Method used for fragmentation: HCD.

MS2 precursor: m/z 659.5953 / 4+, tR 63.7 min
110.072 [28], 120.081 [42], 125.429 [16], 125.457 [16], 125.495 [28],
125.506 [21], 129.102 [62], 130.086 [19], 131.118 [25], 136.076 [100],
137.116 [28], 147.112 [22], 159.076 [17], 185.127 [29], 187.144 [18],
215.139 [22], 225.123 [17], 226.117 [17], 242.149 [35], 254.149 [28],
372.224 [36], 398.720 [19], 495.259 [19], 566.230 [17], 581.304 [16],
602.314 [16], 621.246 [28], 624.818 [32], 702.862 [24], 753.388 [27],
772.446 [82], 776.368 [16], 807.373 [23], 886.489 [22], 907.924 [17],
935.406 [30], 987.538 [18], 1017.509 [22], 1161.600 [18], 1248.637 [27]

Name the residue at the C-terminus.
The residue is lysine (K).

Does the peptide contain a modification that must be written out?
Nope.

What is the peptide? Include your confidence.
1. LQNAQHDPLLTGVSSSTNPFRPQK, probability 0.99

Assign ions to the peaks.
772.45 y6
129.10 y1-H2O
120.08 imm. F
372.22 y3
242.15 b2
624.82 y11^2+
110.07 imm. H
753.39 y14^2+
1248.64 y11
702.86 y13^2+
807.37 b7
215.14 int LT
1017.51 b9
886.49 y7
147.11 y1
130.09 y1-NH3
1161.60 y10
987.54 y8
187.14 int LT-CO
159.08 int TG
225.12 b2-NH3
226.12 int PQ
581.30 y10^2+

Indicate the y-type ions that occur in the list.
y1, y3, y6, y7, y8, y10, y11, y13 and y14.